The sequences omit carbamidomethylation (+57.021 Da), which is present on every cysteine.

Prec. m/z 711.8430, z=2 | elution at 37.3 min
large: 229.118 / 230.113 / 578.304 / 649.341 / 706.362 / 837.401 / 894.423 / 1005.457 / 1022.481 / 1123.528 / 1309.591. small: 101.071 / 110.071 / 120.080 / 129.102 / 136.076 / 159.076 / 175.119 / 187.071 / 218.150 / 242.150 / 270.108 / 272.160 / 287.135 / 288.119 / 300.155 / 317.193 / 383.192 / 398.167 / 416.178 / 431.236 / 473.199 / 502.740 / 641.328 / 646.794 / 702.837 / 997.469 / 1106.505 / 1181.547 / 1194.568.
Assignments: 175.119 y1 +R; 317.193 y3 +AA; 431.236 y4 +N; 578.304 y5 +F; 649.341 y6 +A; 706.362 y7 +G; 837.401 y8 +M; 894.423 y9 +G; 1022.481 y10 +Q; 1123.528 y11 +T; 1194.568 y12 +A; 1309.591 y13 +N[+0.9840]; 229.118 b2 +IN[+0.9840]; 300.155 b3 +A; 1005.457 y10-NH3; 383.192 b4-H2O; 272.160 a3; 702.837 parent-H2O++; 159.076 internal N[+0.9840]A-CO; 187.071 internal N[+0.9840]A; 230.113 internal TQ; 270.108 internal N[+0.9840]AT-H2O; 287.135 internal TQG; 288.119 internal N[+0.9840]AT; 416.178 internal N[+0.9840]ATQ; 101.071 imm Q; 120.080 imm F
Sequence: IN[+0.9840]ATQGMGAFNAAR (confidence 99%)
Modifications: deamidation on N2
Elemental formula: C59H95N19O20S
Explained intensity: 89%
Bond coverage: 12 of 13
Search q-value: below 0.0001
Observed mass: 1421.671 Da
Stretches of unproven order: none

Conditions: Sample: Prevotella intermedia ATCC 25611 = DSM 20706. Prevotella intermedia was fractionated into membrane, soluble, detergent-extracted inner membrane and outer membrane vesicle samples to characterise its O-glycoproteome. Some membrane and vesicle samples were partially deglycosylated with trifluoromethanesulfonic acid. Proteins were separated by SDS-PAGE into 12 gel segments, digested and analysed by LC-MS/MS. Recorded for this sample: strain: ATCC 25611. Proteolytic enzyme: trypsin. Mass spectrometer used: Orbitrap Fusion Lumos.